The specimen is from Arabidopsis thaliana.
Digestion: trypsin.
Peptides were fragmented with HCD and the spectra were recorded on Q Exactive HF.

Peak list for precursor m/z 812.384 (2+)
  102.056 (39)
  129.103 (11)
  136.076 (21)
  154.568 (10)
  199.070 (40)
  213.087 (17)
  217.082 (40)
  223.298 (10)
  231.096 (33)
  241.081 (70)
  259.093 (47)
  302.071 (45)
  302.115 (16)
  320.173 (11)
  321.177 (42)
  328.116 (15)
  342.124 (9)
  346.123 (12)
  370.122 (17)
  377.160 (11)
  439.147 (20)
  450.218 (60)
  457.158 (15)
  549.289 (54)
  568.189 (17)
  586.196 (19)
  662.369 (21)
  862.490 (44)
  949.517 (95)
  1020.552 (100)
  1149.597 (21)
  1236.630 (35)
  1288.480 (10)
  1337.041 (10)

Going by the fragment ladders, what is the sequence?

Given a precursor m/z of 812.384 and a charge of 2+, the neutral mass equals 1622.753 Da.

From a start of water plus a proton (19.018), the y ions read from the C-terminal end:
y? 321.177: +302.159 = residues not identified by this step
y? 450.218: +129.041 = E
y? 549.289: +99.071 = V
y? 662.369: +113.080 = L/I
y? 862.490: +200.121 = perhaps L/I + S, or T + V (order unknown)
y? 949.517: +87.027 = S
y? 1020.552: +71.035 = A
y? 1149.597: +129.045 = E
y? 1236.630: +87.033 = S
Difference between MH+ and the last y ion: 387.13 = residues not identified by this step

Result: [gap 387.13]SEAS[gap 200.121]LVE[gap 302.159], incomplete where a mass is shown. L is written for L/I.

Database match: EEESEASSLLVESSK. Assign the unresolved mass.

Gap 387.13 -> EEE (387.128)
Gap 200.121 -> SL (200.116)
Gap 302.159 -> SSK (302.159)
The peptide's calculated mass is 1622.752 Da.

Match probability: 99%
Assigned peaks: y3 (321.177), y4 (450.218), y5 (549.289), y6 (662.369), y8 (862.490), y9 (949.517), y10 (1020.552), y11 (1149.597), y12 (1236.630), b2 (259.093), y1-H2O (129.103), b2-H2O (241.081), b3-H2O (370.122), b4-H2O (457.158), b5-H2O (586.196), a1 (102.056), a2 (231.096), ES-H2O internal (199.070), ES internal (217.082), EES-H2O internal (328.116), EES internal (346.123)